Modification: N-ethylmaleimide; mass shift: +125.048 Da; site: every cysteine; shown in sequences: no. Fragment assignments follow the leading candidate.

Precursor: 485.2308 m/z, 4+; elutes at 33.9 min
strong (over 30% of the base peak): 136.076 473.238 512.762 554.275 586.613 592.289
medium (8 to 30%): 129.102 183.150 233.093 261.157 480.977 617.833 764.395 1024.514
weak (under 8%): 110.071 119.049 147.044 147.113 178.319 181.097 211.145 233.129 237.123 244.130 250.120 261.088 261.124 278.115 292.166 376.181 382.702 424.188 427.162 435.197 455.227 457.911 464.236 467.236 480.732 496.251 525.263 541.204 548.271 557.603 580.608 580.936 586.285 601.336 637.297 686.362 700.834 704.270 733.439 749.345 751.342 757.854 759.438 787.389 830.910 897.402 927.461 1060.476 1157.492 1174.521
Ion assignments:
- y1 +K, 147.11
- y3 +GG, 261.16
- y4 +D, 376.18
- y5 +P, 473.24
- y5 2+, 237.12
- y6 +K, 601.34
- y7 +Y, 764.40
- y7 2+, 382.70
- y8 +Y, 927.46
- y8 2+, 464.24
- y9 +P, 1024.51
- y9 2+, 512.76
- y11 2+ +PI, 617.83
- y12 2+ +H, 686.36
- y12 3+, 457.91
- y13 3+ +D, 496.25
- y14 2+ +S, 787.39
- y14 3+, 525.26
- y15 2+ +S, 830.91
- y15 3+, 554.28
- y16 3+ +N, 592.29
- b2 +YN, 278.12
- b6, 704.27
- b10, 1174.52
- y1-H2O, 129.10
- y3-NH3, 244.13
- y5-H2O, 455.23
- y6-H2O 2+, 292.17
- b2-NH3, 261.09
- b10-NH3, 1157.49
- a2, 250.12
- p-H2O 4+, 480.73
- p-NH3 4+, 480.98
- internal PI-CO, 183.15
- internal PI, 211.15
- internal PY-CO, 233.13
- internal PY, 261.12
- internal PYY, 424.19
- internal SSDH, 427.16
- H immonium, 110.07
- Y immonium, 136.08
Putative IDs:
* YNSSDHPIPYYKPDGGK: 99%
Chemical formula: C88H124N22O28 | Monoisotopic mass: 1936.8955 Da | Mass error: -0.7 ppm | Matched intensity: 77% | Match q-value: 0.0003 | Order taken from the database: P7-I8

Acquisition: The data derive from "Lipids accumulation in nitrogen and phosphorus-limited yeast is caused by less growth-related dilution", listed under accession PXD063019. Species in the dataset: Yarrowia lipolytica and Rhodotorula toruloides. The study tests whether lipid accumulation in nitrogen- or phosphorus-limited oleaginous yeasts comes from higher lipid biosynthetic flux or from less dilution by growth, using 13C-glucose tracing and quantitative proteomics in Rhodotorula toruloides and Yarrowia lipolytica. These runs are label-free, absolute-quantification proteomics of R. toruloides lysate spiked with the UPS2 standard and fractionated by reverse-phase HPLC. The sample: strain: IFO0880; material: cells; method: label-free data-dependent acquisition, Orbitrap Fusion Lumos. Proteins were digested with trypsin. Spectra were acquired by HCD fragmentation.